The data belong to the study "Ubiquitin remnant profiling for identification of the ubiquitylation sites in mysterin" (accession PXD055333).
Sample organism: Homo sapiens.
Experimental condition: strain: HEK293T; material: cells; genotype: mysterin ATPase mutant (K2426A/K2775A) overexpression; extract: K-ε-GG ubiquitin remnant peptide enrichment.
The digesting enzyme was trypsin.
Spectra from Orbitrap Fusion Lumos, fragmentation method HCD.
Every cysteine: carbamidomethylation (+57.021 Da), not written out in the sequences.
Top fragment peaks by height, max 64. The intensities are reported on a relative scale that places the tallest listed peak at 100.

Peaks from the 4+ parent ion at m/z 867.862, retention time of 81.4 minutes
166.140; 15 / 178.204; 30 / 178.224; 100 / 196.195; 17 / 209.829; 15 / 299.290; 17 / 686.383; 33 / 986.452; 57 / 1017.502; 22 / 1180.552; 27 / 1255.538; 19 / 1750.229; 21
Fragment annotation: 686.383 [y5], 1017.502 [y8 +AEM], 1180.552 [y9 +Y]
Likeliest peptide: GCQDFGWDPCFQPDGYEQTYAEMPK[+114.0429]AEK (55%); else GCQDFGWDPCFQPDGYEQTYAEMPKAEK[+114.0429] (5%)